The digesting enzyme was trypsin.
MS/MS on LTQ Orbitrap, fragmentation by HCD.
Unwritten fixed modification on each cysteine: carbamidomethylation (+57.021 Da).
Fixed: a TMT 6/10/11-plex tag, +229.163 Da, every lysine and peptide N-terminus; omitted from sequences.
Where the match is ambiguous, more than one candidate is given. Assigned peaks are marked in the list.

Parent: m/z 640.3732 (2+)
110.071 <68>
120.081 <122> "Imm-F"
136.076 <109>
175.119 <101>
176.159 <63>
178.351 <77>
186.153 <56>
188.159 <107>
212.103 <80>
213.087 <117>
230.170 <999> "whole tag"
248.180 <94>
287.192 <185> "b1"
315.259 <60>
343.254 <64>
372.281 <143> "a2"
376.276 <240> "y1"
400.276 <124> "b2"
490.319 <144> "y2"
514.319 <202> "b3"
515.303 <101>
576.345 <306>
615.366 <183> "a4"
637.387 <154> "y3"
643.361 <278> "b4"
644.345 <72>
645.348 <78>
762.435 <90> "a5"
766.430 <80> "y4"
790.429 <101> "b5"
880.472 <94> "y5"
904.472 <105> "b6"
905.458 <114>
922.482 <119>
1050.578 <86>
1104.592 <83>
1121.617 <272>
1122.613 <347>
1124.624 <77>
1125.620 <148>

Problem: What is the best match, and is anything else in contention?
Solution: GLNEFNK
Certainty: 99%

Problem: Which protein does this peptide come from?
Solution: Serine/threonine-protein kinase Nek9 (NEK9, Q8TD19, Homo sapiens), residues 557 to 563 (not unique: other genes encoding it, 1).

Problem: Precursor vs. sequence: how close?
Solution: The calculated m/z comes out at 640.3742, for an error of -1.5 ppm.

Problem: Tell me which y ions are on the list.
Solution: y1, y2, y3, y4 and y5.

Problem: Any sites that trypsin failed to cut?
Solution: It has none.